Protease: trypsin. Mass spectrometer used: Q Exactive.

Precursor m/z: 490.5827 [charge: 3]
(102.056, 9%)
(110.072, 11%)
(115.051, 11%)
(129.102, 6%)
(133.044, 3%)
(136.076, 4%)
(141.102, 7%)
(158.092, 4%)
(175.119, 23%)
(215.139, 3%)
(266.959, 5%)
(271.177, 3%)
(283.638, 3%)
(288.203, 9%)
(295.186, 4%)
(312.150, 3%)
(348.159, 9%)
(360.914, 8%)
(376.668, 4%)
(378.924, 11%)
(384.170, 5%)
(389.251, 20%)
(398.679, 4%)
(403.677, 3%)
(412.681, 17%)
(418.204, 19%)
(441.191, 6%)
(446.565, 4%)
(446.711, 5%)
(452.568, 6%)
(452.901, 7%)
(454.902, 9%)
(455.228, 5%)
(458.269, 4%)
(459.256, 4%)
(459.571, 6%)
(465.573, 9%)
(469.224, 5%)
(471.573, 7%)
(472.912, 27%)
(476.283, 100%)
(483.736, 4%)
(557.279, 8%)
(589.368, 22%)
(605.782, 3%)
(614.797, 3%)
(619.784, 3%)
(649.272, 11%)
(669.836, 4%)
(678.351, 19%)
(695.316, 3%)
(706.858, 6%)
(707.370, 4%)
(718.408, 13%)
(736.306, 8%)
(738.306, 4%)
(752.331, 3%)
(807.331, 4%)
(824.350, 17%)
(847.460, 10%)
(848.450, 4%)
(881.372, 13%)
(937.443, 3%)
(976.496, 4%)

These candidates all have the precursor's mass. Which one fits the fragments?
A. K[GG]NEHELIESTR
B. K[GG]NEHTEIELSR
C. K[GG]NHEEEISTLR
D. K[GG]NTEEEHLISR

Choice C (K[GG]NHEEEISTLR). Counting the matched b and y ions gives 7 for A, 5 for B, 15 for C and 2 for D.

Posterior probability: 99%
Annotated peaks: 102.056 (imm E) | 110.072 (imm H) | 158.092 (y1-NH3) | 175.119 (y1) | 215.139 (internal TL) | 271.177 (y2-NH3) | 288.203 (y2) | 295.186 (y5²⁺) | 312.150 (b4²⁺) | 376.668 (b5²⁺) | 389.251 (y3) | 441.191 (b6²⁺) | 458.269 (y4-H2O) | 459.256 (y4-NH3) | 476.283 (y4) | 557.279 (y9²⁺) | 589.368 (y5) | 605.782 (y10-NH3²⁺) | 718.408 (y6) | 752.331 (b5) | 847.460 (y7) | 881.372 (b6) | 976.496 (y8)